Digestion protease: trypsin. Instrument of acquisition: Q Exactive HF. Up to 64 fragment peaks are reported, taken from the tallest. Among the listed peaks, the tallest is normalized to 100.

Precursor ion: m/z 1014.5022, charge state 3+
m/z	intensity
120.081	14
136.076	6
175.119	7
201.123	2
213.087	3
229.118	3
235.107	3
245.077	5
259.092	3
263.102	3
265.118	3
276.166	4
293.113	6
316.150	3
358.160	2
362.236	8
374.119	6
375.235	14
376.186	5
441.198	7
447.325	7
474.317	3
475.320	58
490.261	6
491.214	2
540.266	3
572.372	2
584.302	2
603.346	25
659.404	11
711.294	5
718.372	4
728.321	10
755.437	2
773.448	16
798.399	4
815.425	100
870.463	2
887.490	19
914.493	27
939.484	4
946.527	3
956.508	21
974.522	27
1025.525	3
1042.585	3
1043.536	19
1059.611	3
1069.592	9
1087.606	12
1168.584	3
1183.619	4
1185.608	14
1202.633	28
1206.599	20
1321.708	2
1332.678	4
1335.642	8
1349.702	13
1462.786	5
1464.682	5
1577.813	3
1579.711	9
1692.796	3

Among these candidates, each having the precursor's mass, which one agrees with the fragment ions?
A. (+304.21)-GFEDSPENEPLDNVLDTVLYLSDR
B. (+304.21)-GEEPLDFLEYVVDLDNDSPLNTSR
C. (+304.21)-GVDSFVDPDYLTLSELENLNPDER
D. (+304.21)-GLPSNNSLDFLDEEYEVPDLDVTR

Option D: (+304.21)-GLPSNNSLDFLDEEYEVPDLDVTR.

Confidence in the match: high, 99%
Peak annotations: 175.119 = y1 | 276.166 = y2 | 375.235 = y3 | 490.261 = y4 | 603.346 = y5 | 718.372 = y6 | 815.425 = y7 | 914.493 = y8 | 1043.536 = y9 | 1206.599 = y10 | 1335.642 = y11 | 1464.682 = y12 | 1579.711 = y13 | 1692.796 = y14 | 362.236 = b1 | 475.320 = b2 | 572.372 = b3 | 659.404 = b4 | 773.448 = b5 | 887.490 = b6 | 974.522 = b7 | 1087.606 = b8 | 1202.633 = b9 | 1349.702 = b10 | 1462.786 = b11 | 1577.813 = b12 | 798.399 = y7-NH3 | 1025.525 = y9-H2O | 755.437 = b5-H2O | 870.463 = b6-NH3 | 956.508 = b7-H2O | 1069.592 = b8-H2O | 1185.608 = b9-NH3 | 1332.678 = b10-NH3 | 447.325 = a2 | 946.527 = a7 | 1059.611 = a8 | 1321.708 = a10 | 201.123 = int. SL | 213.087 = int. PD | 229.118 = int. LD | 235.107 = int. DF-CO | 245.077 = int. DE | 259.092 = int. EE | 263.102 = int. DF | 265.118 = int. EY-CO | 293.113 = int. EY | 316.150 = int. SLD | 358.160 = int. LDE | 374.119 = int. DEE | 376.186 = int. LDF | 441.198 = int. EVPD | 491.214 = int. DFLD | 540.266 = int. PDLDV | 120.081 = imm F | 136.076 = imm Y